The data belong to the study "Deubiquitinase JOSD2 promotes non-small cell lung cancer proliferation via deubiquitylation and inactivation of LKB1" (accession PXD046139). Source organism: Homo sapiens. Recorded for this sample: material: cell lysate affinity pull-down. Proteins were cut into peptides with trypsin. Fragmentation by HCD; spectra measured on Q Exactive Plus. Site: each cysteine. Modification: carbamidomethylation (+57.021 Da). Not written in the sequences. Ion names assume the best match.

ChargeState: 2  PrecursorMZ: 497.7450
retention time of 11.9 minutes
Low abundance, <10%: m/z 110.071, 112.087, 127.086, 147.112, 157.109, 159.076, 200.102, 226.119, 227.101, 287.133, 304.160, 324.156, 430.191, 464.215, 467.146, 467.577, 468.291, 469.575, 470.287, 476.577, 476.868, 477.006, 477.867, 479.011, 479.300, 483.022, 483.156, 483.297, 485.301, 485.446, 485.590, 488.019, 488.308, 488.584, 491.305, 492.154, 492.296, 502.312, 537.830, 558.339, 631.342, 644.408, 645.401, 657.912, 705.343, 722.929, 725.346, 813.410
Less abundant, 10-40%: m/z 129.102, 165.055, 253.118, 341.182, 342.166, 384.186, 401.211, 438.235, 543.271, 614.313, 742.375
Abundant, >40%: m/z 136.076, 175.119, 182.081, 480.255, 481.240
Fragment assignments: y1 = 182.081 | immonium Y = 136.076 | y2 = 253.118 | b6 = 614.313 | b5 = 543.271 | b7 = 742.375 | b8 = 813.410 | b4 = 430.191 | b2-H2O = 226.119 | b7-NH3 = 725.346 | b2-NH3 = 227.101
Possible peptides:
- DKGEIAQAY, 98%
Modified residues: none
Calculated monoisotopic mass: 993.4767 Da
Explained intensity: 21%
Protein: Unconventional myosin-Va (MYO5A, Q9Y4I1)
Residues: 1304-1312
Protein's organism: Homo sapiens
Cleavage: one end was not made by the enzyme
Residues the ladder does not order: D1-E4